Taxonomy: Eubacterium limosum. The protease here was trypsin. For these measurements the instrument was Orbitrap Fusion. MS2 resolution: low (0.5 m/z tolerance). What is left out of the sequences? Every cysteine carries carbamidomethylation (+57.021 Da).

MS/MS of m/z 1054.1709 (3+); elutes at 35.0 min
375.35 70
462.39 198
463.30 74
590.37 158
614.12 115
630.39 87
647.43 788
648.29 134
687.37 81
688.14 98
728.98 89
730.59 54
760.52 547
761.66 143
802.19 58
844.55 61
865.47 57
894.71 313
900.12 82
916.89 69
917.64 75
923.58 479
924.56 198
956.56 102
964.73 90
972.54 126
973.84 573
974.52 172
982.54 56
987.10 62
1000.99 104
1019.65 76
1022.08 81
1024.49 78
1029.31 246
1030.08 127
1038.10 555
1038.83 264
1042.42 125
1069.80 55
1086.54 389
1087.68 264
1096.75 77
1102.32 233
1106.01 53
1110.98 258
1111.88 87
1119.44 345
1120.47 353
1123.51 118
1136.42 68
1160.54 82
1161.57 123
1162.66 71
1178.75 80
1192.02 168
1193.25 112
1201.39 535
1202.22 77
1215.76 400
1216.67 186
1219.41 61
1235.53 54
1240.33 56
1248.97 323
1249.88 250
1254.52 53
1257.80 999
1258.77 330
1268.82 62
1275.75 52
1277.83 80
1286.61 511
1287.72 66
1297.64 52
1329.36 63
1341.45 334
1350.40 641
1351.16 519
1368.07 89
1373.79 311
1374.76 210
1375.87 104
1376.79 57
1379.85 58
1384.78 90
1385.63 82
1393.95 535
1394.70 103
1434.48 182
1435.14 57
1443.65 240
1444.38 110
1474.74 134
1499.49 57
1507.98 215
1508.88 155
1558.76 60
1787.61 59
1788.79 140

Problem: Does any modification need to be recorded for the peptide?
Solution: No modifications to list.

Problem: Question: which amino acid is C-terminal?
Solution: It is lysine (K).

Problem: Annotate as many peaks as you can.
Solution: 375.35 = y3 +VEK, 462.39 = y4 +S, 590.37 = y5 +Q, 647.43 = y6 +G, 760.52 = y7 +I, 923.58 = y8 +Y, 1086.54 = y9 +Y, 1215.76 = y10 +E, 1558.76 = y13 +DDL, 894.71 = y15²⁺ +TQ, 1000.99 = y17²⁺ +NV, 1368.07 = y23²⁺, 1160.54 = b10, 1373.79 = b12 +NV, 687.37 = b12²⁺, 1474.74 = b13 +T, 802.19 = b14²⁺ +Q, 916.89 = b16²⁺ +DD, 973.84 = b17²⁺ +L, 1038.10 = b18²⁺ +E, 1119.44 = b19²⁺ +Y, 1201.39 = b20²⁺ +Y, 1257.80 = b21²⁺ +I, 1350.40 = b23²⁺ +GQ, 1393.95 = b24²⁺ +S, 1507.98 = b26²⁺ +VE, 630.39 = y6-NH3, 728.98 = b13-H2O²⁺, 964.73 = b17-H2O²⁺, 1029.31 = b18-H2O²⁺, 1341.45 = b23-H2O²⁺, 1384.78 = b24-H2O²⁺, 1434.48 = b25-H2O²⁺, 1443.65 = y12 or b25²⁺, 463.30 = y4 iso1, 648.29 = y6 iso1, 761.66 = y7 iso1, 924.56 = y8 iso1, 1087.68 = y9 iso1, 1216.67 = y10 iso1, 1374.76 = b12 iso1

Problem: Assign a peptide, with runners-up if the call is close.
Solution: {"LAEIARDEDFNVTQDDLEYYIGQSVEK": 0.99}

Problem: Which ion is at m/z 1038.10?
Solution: The ion observed at m/z 1038.10 is b18²⁺. It represents the first 18 residues (LAEIARDEDFNVTQDDLE), charge 2+.

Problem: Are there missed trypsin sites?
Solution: 1 altogether: after R6.

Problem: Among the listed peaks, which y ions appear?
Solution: y3, y4, y5, y6, y7, y8, y9, y10, y13, y15, y17 and y23.